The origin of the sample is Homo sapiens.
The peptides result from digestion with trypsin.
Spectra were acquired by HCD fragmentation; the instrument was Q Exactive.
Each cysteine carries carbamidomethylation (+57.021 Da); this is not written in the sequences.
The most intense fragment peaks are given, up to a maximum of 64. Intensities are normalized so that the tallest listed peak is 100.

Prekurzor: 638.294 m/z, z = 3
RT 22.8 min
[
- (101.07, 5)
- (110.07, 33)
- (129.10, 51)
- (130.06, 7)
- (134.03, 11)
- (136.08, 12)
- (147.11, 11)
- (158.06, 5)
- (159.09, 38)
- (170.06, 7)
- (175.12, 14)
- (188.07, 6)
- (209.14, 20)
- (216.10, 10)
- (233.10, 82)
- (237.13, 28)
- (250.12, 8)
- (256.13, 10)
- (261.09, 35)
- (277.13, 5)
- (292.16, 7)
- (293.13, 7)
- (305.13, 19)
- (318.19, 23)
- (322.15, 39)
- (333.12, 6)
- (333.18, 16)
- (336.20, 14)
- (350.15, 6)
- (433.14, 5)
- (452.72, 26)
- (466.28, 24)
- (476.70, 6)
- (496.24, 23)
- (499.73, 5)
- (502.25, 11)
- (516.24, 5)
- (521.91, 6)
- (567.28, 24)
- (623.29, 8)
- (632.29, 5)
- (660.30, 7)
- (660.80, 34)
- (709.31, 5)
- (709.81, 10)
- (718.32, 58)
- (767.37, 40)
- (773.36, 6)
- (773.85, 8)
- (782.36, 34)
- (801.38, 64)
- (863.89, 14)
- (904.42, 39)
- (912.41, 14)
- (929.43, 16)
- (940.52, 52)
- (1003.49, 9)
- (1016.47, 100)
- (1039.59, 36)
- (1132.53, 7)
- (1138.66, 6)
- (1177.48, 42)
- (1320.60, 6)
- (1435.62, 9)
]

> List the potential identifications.
WYKDGMEVHEGDKYR (99%)

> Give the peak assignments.
y1 175.12, y3 466.28, y6 767.37, y7 904.42, y7++ 452.72, y8 1003.49, y8++ 502.25, y9 1132.53, y10++ 632.29, y11 1320.60, y11++ 660.80, y12 1435.62, y12++ 718.32, y13++ 782.36, y13+++ 521.91, y14++ 863.89, b2 350.15, y10-H2O++ 623.29, y12-H2O++ 709.31, y12-NH3++ 709.81, y13-H2O++ 773.36, y13-NH3++ 773.85, a2 322.15, internal DGME 433.14, immonium H 110.07, immonium Y 136.08, immonium W 159.09